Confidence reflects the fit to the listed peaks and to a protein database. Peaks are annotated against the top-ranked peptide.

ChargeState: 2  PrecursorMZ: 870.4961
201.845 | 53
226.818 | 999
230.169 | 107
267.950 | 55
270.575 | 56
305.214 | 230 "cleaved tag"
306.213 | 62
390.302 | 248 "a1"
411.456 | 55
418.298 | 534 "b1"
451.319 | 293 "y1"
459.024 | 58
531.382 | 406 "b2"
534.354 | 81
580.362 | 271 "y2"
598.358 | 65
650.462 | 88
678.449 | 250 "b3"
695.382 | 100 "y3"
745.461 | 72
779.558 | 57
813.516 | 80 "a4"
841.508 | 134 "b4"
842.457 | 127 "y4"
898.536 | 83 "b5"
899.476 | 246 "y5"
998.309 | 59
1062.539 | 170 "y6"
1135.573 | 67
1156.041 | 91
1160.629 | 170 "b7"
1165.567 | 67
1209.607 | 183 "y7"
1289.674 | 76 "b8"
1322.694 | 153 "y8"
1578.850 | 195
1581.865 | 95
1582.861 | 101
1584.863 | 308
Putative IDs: {"(+304.21)-ILFYGFDEK(+304.21)": 0.99}
Modified residues: a TMTpro tag on the N-terminus and a TMTpro tag on K9
Chemical formula: C72[13C]14H128N12[15N]4O21
Calculated mass: 1738.9791 Da
Mass error: -0.8 ppm
Intensity explained: 57%
Bond coverage: 8 of 8
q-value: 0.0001
Source protein: UDP-N-acetylmuramate--L-alanine ligase (murC, P61676)
Organism: Bdellovibrio bacteriovorus

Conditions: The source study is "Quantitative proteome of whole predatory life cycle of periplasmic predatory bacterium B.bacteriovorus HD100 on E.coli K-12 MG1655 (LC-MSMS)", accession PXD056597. Biological source: Bdellovibrio bacteriovorus HD100. Sample details: strain: HD100 and K-12 MG1655; material: cell pellet; genotype: wild type; medium: Ca/HEPES buffer. enzyme=trypsin. The instrument in this experiment was Orbitrap Fusion Lumos.